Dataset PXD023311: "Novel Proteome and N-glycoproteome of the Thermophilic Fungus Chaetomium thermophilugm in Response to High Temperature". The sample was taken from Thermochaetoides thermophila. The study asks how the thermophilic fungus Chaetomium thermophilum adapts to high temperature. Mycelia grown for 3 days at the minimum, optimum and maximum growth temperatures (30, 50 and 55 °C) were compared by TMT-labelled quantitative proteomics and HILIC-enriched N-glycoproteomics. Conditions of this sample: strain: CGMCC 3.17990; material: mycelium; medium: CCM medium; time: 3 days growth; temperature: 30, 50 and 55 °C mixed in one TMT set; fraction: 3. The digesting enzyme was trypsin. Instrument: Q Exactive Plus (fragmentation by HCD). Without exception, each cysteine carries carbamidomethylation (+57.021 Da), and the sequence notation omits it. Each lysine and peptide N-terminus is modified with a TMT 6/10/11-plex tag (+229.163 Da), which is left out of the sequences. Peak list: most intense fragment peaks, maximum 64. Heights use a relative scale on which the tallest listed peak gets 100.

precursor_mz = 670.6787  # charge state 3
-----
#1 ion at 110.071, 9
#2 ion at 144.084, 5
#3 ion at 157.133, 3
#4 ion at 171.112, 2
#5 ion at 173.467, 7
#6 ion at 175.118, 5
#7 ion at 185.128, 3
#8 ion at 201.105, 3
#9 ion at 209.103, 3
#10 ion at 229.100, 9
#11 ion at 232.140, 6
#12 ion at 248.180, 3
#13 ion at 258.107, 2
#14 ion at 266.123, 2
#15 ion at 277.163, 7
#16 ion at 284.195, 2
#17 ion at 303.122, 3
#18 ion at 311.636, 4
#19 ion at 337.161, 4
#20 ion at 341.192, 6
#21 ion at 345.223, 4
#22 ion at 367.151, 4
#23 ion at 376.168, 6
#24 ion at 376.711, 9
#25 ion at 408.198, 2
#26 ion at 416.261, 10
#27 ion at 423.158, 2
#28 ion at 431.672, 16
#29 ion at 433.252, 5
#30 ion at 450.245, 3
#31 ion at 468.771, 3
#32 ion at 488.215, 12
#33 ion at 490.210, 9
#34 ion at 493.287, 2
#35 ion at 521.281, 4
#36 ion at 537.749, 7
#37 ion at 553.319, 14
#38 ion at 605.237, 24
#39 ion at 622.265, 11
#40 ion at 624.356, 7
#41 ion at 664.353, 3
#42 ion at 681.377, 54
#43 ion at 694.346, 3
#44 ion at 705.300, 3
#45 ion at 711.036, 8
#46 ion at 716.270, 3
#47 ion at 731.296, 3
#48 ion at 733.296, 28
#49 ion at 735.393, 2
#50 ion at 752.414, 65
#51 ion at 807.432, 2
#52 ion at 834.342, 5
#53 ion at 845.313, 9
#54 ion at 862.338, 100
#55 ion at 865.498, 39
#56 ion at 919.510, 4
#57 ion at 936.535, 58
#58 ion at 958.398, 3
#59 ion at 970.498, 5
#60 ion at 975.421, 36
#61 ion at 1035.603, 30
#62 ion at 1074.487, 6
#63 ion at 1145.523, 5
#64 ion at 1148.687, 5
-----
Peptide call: SNEPDGSSAALASM[+15.9949]AK
Estimated probability: 90%
Other contenders: n/a
Mods: oxidation on M14
Elemental formula: C77[13C]8H142N20[15N]2O31S
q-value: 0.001
Order not fixed by the main ion series: S1-A9, S13-K16
Fragment ions:
ion	m/z
y5	752.414
y7	936.535
y4	681.377
y6	865.498
y5²⁺	376.711
b9	1074.487
y4²⁺	341.192
b10	1145.523
y6²⁺	433.252
y7-NH3	919.510
y4-NH3	664.353
y7²⁺	468.771
y5-NH3	735.393